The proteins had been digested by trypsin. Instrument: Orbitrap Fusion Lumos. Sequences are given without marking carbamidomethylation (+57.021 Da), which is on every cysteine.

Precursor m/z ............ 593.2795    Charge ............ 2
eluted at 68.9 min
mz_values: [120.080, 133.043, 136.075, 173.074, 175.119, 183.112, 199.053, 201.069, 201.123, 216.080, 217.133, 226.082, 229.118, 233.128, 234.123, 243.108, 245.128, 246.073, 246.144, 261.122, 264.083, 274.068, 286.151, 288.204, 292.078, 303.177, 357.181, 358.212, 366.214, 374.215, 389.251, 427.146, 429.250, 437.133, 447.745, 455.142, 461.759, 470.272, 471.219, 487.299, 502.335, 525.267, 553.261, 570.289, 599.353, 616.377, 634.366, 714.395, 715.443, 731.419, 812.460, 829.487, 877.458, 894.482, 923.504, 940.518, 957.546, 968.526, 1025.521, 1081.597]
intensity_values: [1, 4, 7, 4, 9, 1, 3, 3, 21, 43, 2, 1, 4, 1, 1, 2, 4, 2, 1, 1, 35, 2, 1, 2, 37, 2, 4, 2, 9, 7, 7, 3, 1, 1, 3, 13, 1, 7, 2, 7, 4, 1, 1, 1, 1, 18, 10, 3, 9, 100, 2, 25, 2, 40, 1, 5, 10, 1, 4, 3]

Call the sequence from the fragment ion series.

The precursor is at m/z 593.2795, its charge is 2+, and its neutral mass is 1184.544 Da.

Start at 19.018 (water plus a proton) and follow the y series from the C-terminus:
y1 175.119: +156.101 = R
y2 303.177: +128.058 = Q
y3 374.215: +71.038 = A
y4 487.299: +113.084 = L/I
y5 634.366: +147.067 = F
y6 731.419: +97.053 = P
y7 894.482: +163.063 = Y
y8 1025.521: +131.039 = M
The gap from the last y ion to the whole peptide (MH+) is 160.03, which corresponds to C(+57.02)

The b series goes from the N-terminus, and its starting value is a proton (1.007):
b2 292.078: +291.071 = a mass that would fit C(+57.02) + M
b3 455.142: +163.064 = Y

The matching peptide is CMYPFIAQR; 1184.547 Da is its calculated mass. The mass differences alone cannot distinguish L from I.

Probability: 99%
Labelled peaks:
ion	m/z
y1	175.119
y2	303.177
y3	374.215
y4	487.299
y5	634.366
y6	731.419
y6²⁺	366.214
y7	894.482
y7²⁺	447.745
y8	1025.521
b2	292.078
b3	455.142
y2-NH3	286.151
y4-NH3	470.272
y6-NH3	714.395
y7-NH3	877.458
b2-H2O	274.068
b3-H2O	437.133
a1	133.043
a2	264.083
a3	427.146
int PF-CO	217.133
int YP-CO	233.128
int PF	245.128
int YP	261.122
int PFI	358.212
int PFIA	429.250
F immonium	120.080
Y immonium	136.075
Probably co-isolated: DLQNVNITLR (2+), giving b2 229.118, y2 288.204, y3 389.251, b4 471.219, y4 502.335, b5 570.289, y5 616.377, y6 715.443, y7 829.487, y8 957.546